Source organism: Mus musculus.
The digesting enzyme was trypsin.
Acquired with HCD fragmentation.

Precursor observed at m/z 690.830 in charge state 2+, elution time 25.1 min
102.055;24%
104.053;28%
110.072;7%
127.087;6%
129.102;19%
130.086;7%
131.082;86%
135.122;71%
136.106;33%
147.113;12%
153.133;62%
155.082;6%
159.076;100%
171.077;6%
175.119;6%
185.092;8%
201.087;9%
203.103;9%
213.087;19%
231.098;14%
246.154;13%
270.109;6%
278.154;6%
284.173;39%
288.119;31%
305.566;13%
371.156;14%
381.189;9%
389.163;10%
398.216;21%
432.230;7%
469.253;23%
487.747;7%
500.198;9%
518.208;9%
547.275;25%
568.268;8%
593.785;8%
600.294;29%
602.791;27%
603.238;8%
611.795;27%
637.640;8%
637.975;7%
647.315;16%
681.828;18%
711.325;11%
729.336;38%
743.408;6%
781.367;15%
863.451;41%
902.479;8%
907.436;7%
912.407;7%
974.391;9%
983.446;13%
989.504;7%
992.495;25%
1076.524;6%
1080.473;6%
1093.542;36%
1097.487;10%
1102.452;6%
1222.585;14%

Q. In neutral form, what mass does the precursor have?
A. Neutral mass: 1379.645 Da; formula: (m/z − 1.00728) × 2.

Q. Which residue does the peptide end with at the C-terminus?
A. Lysine (K).

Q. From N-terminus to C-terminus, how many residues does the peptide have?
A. It has 12 residues.

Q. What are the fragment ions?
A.
102.055  Imm-E
104.053  Imm-M
131.082  a(2)
135.122  y(1)-H2O
136.106  y(1)-NH3
153.133  y(1)
159.076  b(2)
201.087  internal-AE
203.103  internal-ET-CO
213.087  internal-ET-H2O
231.098  internal-ET
270.109  b(3)-H2O
284.173  y(2)
288.119  b(3)
371.156  b(4)-H2O
381.189  y(3)-NH3
389.163  b(4)
398.216  y(3)
432.230  y(7)^2
469.253  y(4)
487.747  y(8)-H2O^2
500.198  b(5)-H2O
518.208  b(5)
547.275  y(9)^2
600.294  y(5)
602.791  y(10)-H2O^2
611.795  y(10)^2
647.315  y(11)^2
681.828  prec-H2O^2
711.325  y(6)-H2O
729.336  y(6)
781.367  b(7)
863.451  y(7)
912.407  b(8)
983.446  b(9)
992.495  y(8)
1076.524  y(9)-NH3
1093.542  y(9)
1097.487  b(10)
1222.585  y(10)

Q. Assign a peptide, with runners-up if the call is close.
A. SAETEK(+6)EMANMK(+6) (0.99)

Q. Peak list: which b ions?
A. b2, b3, b4, b5, b7, b8, b9 and b10.

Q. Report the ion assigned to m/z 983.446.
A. The ion b(9) gives the peak at m/z 983.446; it corresponds to the first 9 residues (SAETEKEMA), charge 1+.

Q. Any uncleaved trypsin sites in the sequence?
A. It has none.

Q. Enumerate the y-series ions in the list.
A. y1, y2, y3, y4, y5, y6, y7, y8, y9, y10 and y11.